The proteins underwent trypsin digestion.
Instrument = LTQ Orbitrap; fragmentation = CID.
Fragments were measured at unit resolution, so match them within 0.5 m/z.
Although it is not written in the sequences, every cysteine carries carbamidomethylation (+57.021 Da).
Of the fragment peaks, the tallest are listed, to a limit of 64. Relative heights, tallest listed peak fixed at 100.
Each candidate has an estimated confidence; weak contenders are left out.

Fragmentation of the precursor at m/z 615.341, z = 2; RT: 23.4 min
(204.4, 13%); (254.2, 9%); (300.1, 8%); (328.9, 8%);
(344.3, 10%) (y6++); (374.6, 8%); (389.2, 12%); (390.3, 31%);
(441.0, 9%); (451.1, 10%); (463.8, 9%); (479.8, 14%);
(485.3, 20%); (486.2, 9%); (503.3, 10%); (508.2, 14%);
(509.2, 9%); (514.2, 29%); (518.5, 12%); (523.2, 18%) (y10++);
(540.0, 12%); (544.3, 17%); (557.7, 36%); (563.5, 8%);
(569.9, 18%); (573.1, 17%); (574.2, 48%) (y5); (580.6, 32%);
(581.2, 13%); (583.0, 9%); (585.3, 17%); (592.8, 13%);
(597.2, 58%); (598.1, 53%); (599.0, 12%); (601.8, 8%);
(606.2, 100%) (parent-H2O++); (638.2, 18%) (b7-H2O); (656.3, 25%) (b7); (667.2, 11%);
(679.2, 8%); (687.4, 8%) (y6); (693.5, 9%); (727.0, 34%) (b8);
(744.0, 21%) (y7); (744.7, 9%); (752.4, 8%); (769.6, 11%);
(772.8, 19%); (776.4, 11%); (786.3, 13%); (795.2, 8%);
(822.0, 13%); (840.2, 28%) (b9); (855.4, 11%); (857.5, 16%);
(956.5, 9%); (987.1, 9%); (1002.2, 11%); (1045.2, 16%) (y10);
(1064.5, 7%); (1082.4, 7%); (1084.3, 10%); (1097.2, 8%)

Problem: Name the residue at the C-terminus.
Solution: Lysine, written K.

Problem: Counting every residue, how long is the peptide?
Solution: 12 residues long.

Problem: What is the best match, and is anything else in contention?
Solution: ALTEAGIAIENK (99%)